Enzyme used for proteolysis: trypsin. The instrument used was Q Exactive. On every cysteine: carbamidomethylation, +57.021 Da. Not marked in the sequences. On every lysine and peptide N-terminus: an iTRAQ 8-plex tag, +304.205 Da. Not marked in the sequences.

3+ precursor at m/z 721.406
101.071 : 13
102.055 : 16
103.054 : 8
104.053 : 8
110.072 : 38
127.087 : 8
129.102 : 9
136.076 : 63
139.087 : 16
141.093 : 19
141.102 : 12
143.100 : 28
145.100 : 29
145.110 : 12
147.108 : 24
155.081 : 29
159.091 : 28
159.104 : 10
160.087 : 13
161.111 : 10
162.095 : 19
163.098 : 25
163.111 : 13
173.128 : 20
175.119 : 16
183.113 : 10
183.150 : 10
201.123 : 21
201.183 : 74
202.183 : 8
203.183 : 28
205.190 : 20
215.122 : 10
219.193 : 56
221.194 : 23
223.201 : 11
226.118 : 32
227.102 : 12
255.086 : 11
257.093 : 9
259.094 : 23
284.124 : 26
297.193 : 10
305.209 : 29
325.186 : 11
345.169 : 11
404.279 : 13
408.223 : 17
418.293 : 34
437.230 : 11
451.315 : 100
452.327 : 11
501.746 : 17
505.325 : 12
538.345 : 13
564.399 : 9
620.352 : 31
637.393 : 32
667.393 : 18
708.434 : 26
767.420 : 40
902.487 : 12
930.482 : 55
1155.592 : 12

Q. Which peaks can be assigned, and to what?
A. 136.076 -> immonium Y; 159.091 -> immonium W; 226.118 -> internal PGA; 305.209 -> cleaved tag; 325.186 -> internal PGAV; 418.293 -> b1; 451.315 -> y1; 505.325 -> b2; 620.352 -> b3; 637.393 -> y2; 708.434 -> y3; 767.420 -> b4; 902.487 -> a5; 930.482 -> b5; 1155.592 -> b8

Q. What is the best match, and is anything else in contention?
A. ISDFYPGAVTVAWK - near certain

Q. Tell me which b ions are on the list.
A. b1, b2, b3, b4, b5 and b8.

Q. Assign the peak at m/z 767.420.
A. m/z 767.420 represents b4, namely the first 4 residues (ISDF), charge 1+.

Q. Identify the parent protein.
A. Immunoglobulin lambda-1 light chain (P0DOX8), residues 140 to 153 (other genes whose proteins hold it: 4).

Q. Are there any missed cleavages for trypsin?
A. No, none.